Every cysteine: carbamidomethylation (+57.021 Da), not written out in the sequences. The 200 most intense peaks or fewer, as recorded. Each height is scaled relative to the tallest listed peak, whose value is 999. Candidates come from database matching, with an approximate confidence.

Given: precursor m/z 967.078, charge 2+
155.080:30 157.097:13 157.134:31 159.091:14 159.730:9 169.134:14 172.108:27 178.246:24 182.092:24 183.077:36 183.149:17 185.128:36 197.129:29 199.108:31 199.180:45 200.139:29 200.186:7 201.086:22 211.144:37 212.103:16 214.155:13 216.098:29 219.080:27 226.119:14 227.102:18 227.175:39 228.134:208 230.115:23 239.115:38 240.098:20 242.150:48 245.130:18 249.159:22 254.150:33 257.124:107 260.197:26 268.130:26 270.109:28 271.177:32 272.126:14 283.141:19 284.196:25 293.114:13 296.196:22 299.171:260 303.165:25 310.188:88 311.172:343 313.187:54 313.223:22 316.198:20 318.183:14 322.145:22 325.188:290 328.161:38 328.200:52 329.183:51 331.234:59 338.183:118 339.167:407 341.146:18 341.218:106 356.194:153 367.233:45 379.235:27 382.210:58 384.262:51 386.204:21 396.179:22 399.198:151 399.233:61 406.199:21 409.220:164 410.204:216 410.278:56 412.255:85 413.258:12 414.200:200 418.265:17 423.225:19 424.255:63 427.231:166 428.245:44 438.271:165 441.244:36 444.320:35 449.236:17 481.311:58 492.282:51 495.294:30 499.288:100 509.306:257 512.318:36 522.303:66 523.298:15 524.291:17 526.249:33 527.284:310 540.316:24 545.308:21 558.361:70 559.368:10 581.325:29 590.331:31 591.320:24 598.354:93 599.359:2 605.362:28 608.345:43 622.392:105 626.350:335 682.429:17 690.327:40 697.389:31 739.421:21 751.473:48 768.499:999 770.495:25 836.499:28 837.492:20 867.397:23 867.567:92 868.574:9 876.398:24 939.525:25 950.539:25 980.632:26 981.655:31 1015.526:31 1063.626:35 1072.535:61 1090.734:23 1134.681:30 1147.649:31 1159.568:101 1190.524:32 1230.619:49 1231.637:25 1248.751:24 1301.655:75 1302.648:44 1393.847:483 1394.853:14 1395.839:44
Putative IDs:
  QAGVAIPTSQLVPLNIAIK 99%
Share of listed intensity explained: 67%
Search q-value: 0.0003
Precursor neutral mass: 1932.141 Da
Residues whose order the peaks leave open: Q1-G3, P7-L11, P13-L14, I18-K19
Explained peaks:
a2+ 172.108
b2-H2O+ 182.092
b2-NH3+ 183.077
AGV internal 228.134
b3-H2O+ 239.115
b3-NH3+ 240.098
b3+ 257.124
y2+ 260.197
VAI internal 284.196
NIA internal 299.171
SQL-H2O internal 311.172
y3-H2O+ 313.223
PLN internal 325.188
a4+ 328.200
SQL internal 329.183
y3+ 331.234
b4-H2O+ 338.183
b4-NH3+ 339.167
QLV internal 341.218
b4+ 356.194
a5+ 399.233
b5-H2O+ 409.220
b5-NH3+ 410.204
LNIA internal 412.255
LNIA internal isotope 413.258
PTSQ internal 414.200
VPLN internal 424.255
b5+ 427.231
QLVP internal 438.271
y4+ 444.320
PLNIA internal 509.306
a6+ 512.318
b6-H2O+ 522.303
PTSQL internal 527.284
b6+ 540.316
y5+ 558.361
y5+ isotope 559.368
PLNIAI internal 622.392
PTSQLV internal 626.350
y7-NH3+ 751.473
y7+ 768.499
y8+ 867.567
y8+ isotope 868.574
b12-H2O+ 1147.649
y13+ 1393.847
y13+ isotope 1394.853

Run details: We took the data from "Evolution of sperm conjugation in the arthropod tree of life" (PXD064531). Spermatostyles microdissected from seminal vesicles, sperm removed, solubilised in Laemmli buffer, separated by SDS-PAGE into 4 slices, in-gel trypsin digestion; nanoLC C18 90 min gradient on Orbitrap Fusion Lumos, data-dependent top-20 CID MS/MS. Conditions of this sample: organism: Cuerna striata; material: spermatostyles (pooled from several males); extract: SDS-PAGE gel slice, in-gel tryptic digest; fraction: gel slice 3. Protein cleavage by trypsin. The spectra were recorded on Orbitrap Fusion Lumos.